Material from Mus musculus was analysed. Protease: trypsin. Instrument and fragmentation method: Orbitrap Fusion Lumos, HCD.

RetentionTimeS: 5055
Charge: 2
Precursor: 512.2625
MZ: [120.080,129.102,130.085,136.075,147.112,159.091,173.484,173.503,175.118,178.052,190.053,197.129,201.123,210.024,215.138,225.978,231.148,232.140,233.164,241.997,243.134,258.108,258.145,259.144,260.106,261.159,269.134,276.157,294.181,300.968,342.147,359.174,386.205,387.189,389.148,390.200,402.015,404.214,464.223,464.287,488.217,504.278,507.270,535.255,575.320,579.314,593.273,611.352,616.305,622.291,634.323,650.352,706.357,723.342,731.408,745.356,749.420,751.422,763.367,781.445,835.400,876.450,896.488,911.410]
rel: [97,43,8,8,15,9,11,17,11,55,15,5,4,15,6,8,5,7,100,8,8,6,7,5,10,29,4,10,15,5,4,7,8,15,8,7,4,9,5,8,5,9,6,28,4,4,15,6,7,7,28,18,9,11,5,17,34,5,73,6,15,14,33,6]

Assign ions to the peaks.
| m/z | ion |
|---|---|
| 233.164 | a2 |
| 120.080 | F immonium |
| 763.367 | y6 |
| 129.102 | y1-H2O |
| 261.159 | b2 |
| 535.255 | y4 |
| 634.323 | y5 |
| 745.356 | y6-H2O |
| 147.112 | y1 |
| 387.189 | y3-NH3 |
| 876.450 | y7 |
| 260.106 | internal MQ |
| 276.157 | y2 |
| 404.214 | y3 |
| 386.205 | y3-H2O |
| 243.134 | internal LE |
| 389.148 | internal MQE |
| 130.085 | y1-NH3 |
| 390.200 | b3 |
| 359.174 | internal VMQ |
| 258.145 | y2-H2O |
| 258.108 | internal QE |
| 215.138 | internal LE-CO |
| 488.217 | internal EVMQ |

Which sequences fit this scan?
1. FLEVMQEK (99%)
Probable co-eluting peptide: KFVADGIFK, charge 2, m/z 512.79; its peaks: y2 294.181, y4 464.287, y5 579.314, y6 650.352, b7 731.408, y7 749.420, y8 896.488